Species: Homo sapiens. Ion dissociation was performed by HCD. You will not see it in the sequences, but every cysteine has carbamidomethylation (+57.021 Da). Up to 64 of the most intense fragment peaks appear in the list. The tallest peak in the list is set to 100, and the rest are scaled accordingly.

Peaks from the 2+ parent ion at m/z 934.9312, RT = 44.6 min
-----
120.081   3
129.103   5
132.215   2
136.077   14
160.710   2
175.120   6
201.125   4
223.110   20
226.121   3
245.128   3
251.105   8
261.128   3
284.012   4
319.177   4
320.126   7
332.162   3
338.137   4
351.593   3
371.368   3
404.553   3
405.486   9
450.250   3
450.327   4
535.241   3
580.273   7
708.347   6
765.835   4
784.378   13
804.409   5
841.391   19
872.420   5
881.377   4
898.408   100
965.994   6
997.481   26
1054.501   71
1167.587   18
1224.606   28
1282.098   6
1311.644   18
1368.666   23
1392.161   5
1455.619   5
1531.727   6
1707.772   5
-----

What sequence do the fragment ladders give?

The neutral mass is 1867.848 Da for the 2+ precursor at m/z 934.9312.

Take water plus a proton (19.018) as the start and read the y series from the C-terminus:
y1 175.120: +156.102 = R
y3 319.177: +144.057 = a mass that would fit G + S
y? 580.273: +261.096 = a mass that would fit C(+57.02) + T, or F + N, or M(+15.99) + N
y? 841.391: +261.118 = a mass that would fit F + N
y? 898.408: +57.017 = G
y? 997.481: +99.073 = V
y? 1054.501: +57.020 = G
y? 1167.587: +113.086 = L/I
y? 1224.606: +57.019 = G
y? 1311.644: +87.038 = S
y? 1368.666: +57.022 = G
y? 1531.727: +163.061 = Y
Step from the last y ion to MH+: 337.13 = a stretch that the mass alone does not identify

Stepping through the b ions from the N-terminus, beginning from a proton (1.007):
b2 251.105: +250.098 = a mass that would fit S + Y
b3 338.137: +87.032 = S

Reading, N- to C-terminus: [gap 250.098]SYGSGLGVG[gap 261.118][gap 261.096][gap 144.057]R (unresolved stretches are given as masses). Any L could be I.

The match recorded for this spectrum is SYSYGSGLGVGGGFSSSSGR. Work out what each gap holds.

Gap 250.098 -> SY (250.095)
Gap 261.118 -> GGF (261.111)
Gap 261.096 -> SSS (261.096)
Gap 144.057 -> SG (144.053)
The whole peptide comes to 1867.834 Da, against 1867.848 measured.

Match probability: 99%
Explained peaks: 120.081 -> Imm-F, 136.077 -> Imm-Y, 175.120 -> y1, 223.110 -> a2, 251.105 -> b2, 319.177 -> y3, 320.126 -> b3-H2O, 338.137 -> b3, 580.273 -> y6, 841.391 -> y9, 881.377 -> y10-NH3, 898.408 -> y10, 997.481 -> y11, 1054.501 -> y12, 1167.587 -> y13, 1224.606 -> y14, 1311.644 -> y15, 1368.666 -> y16, 1531.727 -> y17